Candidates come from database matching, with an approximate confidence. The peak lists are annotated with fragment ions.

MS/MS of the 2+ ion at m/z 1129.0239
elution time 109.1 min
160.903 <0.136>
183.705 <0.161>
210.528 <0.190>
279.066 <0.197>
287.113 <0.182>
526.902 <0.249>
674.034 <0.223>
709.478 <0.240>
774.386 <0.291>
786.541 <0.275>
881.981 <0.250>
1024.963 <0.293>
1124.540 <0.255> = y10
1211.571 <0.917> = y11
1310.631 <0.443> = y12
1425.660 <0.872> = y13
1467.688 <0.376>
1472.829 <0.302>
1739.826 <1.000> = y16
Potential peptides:
#1 MESAVSNLDVSYENLSAANSR	0.90
Mods: none | Error: +0.2 ppm | Intensity explained: 51% | Bond coverage: 5 of 20 | Observed mass: 2256.033 Da | Residues whose order the peaks leave open: M1-V5, S6-L8, Y12-R21

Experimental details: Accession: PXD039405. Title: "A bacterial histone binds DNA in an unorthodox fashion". The sample: organism: Bdellovibrio bacteriovorus; material: cells; extract: whole cell extract; method: Q Exactive, HCD, 120 min gradient. Proteins were subjected to digestion with trypsin. The fragmentation method was HCD.